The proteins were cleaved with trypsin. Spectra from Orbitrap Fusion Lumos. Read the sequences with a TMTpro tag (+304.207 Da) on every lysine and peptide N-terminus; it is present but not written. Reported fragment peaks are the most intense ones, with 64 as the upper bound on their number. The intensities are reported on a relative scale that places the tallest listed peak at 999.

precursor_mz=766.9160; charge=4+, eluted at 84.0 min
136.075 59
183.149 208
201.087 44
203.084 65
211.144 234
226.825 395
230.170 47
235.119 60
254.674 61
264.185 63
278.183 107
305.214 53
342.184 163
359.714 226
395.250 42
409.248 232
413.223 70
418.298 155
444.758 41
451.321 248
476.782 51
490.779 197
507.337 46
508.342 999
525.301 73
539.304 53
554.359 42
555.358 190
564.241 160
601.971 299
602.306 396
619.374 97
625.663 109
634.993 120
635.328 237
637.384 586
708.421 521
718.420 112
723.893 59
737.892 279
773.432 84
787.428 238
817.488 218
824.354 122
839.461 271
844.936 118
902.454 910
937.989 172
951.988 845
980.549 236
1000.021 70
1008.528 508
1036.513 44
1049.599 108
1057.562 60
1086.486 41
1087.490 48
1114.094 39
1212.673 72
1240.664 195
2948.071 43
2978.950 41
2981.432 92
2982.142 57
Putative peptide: LHYVYPYPHVDDVIPLMAEGK
Match confidence: 0.99
Modifications: only the fixed ones; Error: -1.3 ppm; Matched intensity: 85%; Bond coverage: 18 of 20; Precursor neutral mass: 3063.635 Da; Order not shown by the fragments: P8-H9, P15-L16
Marked peaks: 508.342 -> y2; 902.454 -> b12++; 951.988 -> b13++; 637.384 -> y3; 708.421 -> y4; 1008.528 -> b14++; 602.306 -> b12+++ isotope; 601.971 -> b12+++; 737.892 -> b9++; 839.461 -> y5; 451.321 -> y1; 787.428 -> b10++; 635.328 -> b13+++ isotope; 980.549 -> b5; 211.144 -> internal IP; 409.248 -> b4++; 359.714 -> b3++; 817.488 -> b4; 183.149 -> internal IP-CO; 490.779 -> b5++; 1240.664 -> b7; 555.358 -> b2; 342.184 -> internal PLM; 564.241 -> internal PHVDD; 418.298 -> b1; 634.993 -> b13+++; 844.936 -> b11++; 718.420 -> b3; 1049.599 -> y7; 278.183 -> b2++; 619.374 -> y3-H2O; 525.301 -> y7++; 1212.673 -> a7; 413.223 -> internal PLMA; 203.084 -> internal MA; 254.674 -> y2++; 235.119 -> internal PH; 136.075 -> imm. Y; 305.214 -> tag ion; 539.304 -> b6++; 201.087 -> internal AE